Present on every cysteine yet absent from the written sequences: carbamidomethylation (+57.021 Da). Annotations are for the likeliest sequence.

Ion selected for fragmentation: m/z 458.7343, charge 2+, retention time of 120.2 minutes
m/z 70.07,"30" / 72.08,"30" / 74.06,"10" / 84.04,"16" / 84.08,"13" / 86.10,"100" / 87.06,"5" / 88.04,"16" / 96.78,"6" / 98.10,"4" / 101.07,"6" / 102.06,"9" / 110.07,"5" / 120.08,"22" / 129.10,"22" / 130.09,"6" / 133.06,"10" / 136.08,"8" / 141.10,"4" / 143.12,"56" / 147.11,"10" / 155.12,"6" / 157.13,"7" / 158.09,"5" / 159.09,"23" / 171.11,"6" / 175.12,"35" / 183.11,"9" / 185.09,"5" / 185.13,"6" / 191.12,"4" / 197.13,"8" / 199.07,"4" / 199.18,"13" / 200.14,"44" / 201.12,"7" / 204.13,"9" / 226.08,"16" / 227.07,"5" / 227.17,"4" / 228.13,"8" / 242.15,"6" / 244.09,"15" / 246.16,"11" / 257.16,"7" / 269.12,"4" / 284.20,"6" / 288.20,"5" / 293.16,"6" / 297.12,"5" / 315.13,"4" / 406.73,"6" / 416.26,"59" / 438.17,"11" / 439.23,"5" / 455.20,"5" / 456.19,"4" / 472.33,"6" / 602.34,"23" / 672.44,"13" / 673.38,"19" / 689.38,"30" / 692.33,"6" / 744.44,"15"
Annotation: 84.04 [imm. E-H2O]; 86.10 [imm. L/I]; 87.06 [imm. N]; 102.06 [a1+]; 158.09 [y1-NH3+]; 159.09 [imm. W]; 175.12 [y1+]; 226.08 [b2-H2O+]; 227.07 [b2-NH3+]; 242.15 [internal-GLA]; 244.09 [b2+]; 246.16 [y2+]; 293.16 [y5-NH3++]; 297.12 [b3-H2O+]; 315.13 [b3+]; 416.26 [y4+]; 602.34 [y5+]; 673.38 [y6+]
Suggested sequence: ENAWGLAR [fairly confident]
Modifications: none | Elemental formula: C40H61N13O12 | Precursor error: -2.4 ppm | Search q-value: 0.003 | Precursor neutral mass: 915.454 Da | Residues whose order the peaks leave open: E1-N2, G5-L6

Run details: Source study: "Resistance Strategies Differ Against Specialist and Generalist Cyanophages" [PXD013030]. The sample: organism: Synechococcus; treatment: cyanophage infection. Proteins were proteolysed with trypsin. Fragmentation was carried out by HCD, with Q Exactive as the instrument.